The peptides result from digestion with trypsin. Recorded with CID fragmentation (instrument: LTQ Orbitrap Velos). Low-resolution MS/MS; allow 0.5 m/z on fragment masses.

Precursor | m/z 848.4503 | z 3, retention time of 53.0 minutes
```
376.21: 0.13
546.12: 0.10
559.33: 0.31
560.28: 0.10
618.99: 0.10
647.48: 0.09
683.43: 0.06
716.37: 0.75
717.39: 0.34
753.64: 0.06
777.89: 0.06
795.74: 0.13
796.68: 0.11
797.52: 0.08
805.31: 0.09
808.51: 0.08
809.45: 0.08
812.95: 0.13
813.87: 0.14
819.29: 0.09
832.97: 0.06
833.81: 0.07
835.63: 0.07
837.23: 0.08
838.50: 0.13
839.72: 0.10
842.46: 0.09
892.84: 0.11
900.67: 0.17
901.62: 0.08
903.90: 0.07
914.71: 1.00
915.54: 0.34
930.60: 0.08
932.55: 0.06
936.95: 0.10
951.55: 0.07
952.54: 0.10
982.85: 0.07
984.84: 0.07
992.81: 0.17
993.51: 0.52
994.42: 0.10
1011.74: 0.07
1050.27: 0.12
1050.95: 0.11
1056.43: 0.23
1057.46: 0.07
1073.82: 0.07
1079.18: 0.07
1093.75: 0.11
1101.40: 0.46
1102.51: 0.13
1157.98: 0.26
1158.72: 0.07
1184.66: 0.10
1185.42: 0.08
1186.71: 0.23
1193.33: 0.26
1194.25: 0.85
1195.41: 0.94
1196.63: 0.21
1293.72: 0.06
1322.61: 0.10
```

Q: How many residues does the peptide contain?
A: Peptide length = 16 residues.

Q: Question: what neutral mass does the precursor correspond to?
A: Multiplying (m/z − 1.00728) by 3 gives a neutral mass of 2542.329 Da.

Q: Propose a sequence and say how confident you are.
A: [TMT6plex]-ITDNMFC[Nethylmaleimide]AGYK[TMT6plex]PGEGK[TMT6plex]
Reliability: confident

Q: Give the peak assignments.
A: [(376.21, "y1"), (559.33, "b3"), (560.28, "b3 isotope"), (647.48, "y8++"), (716.37, "y5"), (717.39, "y5 isotope"), (842.46, "precursor-H2O+++"), (914.71, "b11++"), (951.55, "b6"), (992.81, "y13++"), (1050.95, "y14++"), (1056.43, "b14++ or y6-NH3"), (1073.82, "y6"), (1101.40, "y15++"), (1293.72, "y8")]

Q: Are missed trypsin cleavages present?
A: No.

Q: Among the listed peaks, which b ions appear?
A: b3, b6 and b11.